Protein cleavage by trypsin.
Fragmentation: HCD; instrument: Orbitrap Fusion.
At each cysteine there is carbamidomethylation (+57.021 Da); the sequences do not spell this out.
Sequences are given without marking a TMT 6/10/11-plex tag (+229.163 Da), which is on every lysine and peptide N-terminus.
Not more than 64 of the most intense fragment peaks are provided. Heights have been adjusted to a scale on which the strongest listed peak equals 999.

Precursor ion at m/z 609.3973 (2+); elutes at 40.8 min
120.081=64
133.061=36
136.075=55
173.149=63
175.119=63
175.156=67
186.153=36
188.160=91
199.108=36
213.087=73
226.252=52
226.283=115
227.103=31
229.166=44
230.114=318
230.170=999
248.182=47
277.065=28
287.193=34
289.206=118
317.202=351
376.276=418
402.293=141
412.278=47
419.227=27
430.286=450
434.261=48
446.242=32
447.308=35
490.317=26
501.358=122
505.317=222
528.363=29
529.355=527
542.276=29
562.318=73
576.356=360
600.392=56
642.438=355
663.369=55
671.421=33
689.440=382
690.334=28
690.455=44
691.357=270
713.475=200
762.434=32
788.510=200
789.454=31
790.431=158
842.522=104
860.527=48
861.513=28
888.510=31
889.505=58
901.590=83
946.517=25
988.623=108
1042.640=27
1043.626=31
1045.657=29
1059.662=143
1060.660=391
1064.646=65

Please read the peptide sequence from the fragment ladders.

Precursor record: m/z 609.3973 | charge 2+ | neutral mass 1216.780 Da.

y ions in order from the C-terminus, measured from water plus a proton (19.018):
y1 376.276: +357.258 = K(+229.16)
y2 505.317: +129.041 = E
y3 576.356: +71.039 = A
y4 689.440: +113.084 = L/I
y5 788.510: +99.070 = V
y6 901.590: +113.080 = L/I
Last y ion to MH+: 316.20 = S with the terminal +229.16

With a proton (1.007) as the starting point, the b ladder from the N-terminus reads:
b1 317.202: +316.195 = S with the terminal +229.16
b2 430.286: +113.084 = L/I
b3 529.355: +99.069 = V
b4 642.438: +113.083 = L/I
b5 713.475: +71.037 = A
b6 842.522: +129.047 = E
Last b -> MH+ - H2O (whole peptide): 357.25 = K(+229.16)

Result: SLVLAEK, 1216.780 Da (calculated). Telling L from I takes more than these masses.

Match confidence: 0.99
Marked peaks:
  376.276 y1 +K
  505.317 y2 +E
  576.356 y3 +A
  689.440 y4 +L
  788.510 y5 +V
  901.590 y6 +L
  317.202 b1 +S
  430.286 b2 +L
  529.355 b3 +V
  642.438 b4 +L
  713.475 b5 +A
  842.522 b6 +E
  412.278 b2-H2O
  289.206 a1
  402.293 a2
  501.358 a3
  600.392 p-H2O++
  230.170 tag ion